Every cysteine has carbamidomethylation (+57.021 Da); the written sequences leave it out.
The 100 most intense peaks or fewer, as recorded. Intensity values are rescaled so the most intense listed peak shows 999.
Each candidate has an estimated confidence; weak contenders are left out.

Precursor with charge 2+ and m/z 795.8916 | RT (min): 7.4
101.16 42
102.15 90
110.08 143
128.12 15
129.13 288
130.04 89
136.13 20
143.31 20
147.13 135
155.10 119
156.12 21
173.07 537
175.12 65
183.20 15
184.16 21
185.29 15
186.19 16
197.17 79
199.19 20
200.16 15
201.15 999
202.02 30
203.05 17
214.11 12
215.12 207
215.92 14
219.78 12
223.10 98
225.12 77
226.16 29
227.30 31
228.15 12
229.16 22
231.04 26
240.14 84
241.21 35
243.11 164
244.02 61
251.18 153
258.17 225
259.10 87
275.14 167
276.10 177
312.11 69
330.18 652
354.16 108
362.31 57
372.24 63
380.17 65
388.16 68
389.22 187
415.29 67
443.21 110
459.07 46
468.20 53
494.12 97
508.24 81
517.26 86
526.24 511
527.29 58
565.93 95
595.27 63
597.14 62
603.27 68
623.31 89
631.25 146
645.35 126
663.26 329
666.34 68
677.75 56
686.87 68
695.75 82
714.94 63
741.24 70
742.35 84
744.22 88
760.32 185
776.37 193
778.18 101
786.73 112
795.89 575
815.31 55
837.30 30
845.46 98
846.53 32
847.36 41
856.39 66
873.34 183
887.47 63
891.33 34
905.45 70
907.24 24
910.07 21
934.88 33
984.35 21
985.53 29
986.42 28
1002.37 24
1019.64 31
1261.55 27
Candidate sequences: {"AEELENELHHLEK": "very high"}
PTMs: none | Monoisotopic mass: 1589.7686 Da | Mass error: +0.1 ppm | Bonds covered: 12 of 12 | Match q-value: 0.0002 | Order not shown by the fragments: none
Ion assignments: imm H 110.08; y1-H2O 129.13; y1 147.13; a2 173.07; b2 201.15; y2-H2O 258.17; y2 276.10; b3-H2O 312.11; b3 330.18; y3-NH3 372.24; y3 389.22; a4 415.29; b4 443.21; y4-H2O 508.24; y4 526.24; y4 M+1 527.29; y9-H2O++ 565.93; y10++ 631.25; y5-H2O 645.35; y5 663.26; y11++ 695.75; y12++ 760.32; y6 776.37; precursor-H2O++ 786.73; b7 815.31; y7-H2O 887.47; y7 905.45; y8 1019.64; y10 1261.55

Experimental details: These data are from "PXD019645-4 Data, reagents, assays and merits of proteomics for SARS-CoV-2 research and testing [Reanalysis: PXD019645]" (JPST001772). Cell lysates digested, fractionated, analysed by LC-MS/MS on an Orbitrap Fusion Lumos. Digested with trypsin. Measured on Orbitrap Fusion Lumos. MS2 resolution: low (0.5 m/z tolerance).